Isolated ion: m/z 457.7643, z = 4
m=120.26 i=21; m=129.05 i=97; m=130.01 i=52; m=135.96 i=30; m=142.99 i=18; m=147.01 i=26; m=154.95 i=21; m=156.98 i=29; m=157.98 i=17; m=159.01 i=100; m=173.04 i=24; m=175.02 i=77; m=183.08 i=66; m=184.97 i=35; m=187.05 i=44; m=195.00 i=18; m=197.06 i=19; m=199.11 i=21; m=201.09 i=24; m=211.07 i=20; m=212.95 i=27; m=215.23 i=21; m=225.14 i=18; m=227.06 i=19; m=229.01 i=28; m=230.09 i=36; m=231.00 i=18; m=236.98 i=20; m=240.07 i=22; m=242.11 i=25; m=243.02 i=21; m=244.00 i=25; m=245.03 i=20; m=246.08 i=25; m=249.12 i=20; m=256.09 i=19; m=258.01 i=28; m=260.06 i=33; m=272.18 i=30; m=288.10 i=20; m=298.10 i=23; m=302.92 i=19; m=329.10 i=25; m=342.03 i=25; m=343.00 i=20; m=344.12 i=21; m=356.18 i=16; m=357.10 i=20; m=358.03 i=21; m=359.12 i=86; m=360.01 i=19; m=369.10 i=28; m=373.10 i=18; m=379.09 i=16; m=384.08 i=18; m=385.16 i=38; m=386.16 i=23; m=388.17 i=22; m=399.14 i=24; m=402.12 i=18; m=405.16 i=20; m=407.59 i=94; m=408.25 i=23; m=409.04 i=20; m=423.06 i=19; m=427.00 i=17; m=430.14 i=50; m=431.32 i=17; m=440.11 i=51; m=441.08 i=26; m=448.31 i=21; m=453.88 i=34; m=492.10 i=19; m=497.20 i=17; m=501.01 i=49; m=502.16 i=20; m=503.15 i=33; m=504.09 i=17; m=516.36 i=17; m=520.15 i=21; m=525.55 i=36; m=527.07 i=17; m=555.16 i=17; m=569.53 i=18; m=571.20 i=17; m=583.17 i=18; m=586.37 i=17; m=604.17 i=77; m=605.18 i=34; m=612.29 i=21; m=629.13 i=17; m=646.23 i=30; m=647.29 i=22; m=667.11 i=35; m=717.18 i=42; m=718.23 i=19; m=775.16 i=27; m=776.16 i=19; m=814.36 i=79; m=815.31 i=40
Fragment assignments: 159.01 Imm-W, 407.59 y7^2, 359.12 b3, 814.36 y7, 175.02 y1, 604.17 y5, 501.01 y8^2, 717.18 y6, 815.31 y7 isotope, 230.09 b2, 605.18 y5 isotope, 503.15 y4, 360.01 b3 isotope, 718.23 y6 isotope, 402.12 y3, 571.20 b5
Best candidate: TKEVLQEWPLTTVKR, confident, 99%
Modified residues: none
Elemental formula: C83H138N22O24
Calculated monoisotopic mass: 1827.0254 Da
Precursor mass error: +1.5 ppm
Matched intensity: 28%
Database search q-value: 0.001
Protein's organism: Homo sapiens
Precursor neutral mass: 1827.028 Da

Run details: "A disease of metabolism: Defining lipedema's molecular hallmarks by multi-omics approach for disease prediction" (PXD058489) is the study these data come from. Sample species: Homo sapiens. Experimental condition: run type: fraction series; material: subcutaneous adipose tissue; fraction: gel slice 1. enzyme=trypsin. The spectra were recorded on Orbitrap Fusion Lumos. Fragment masses are of low resolution, good to about 0.5 m/z.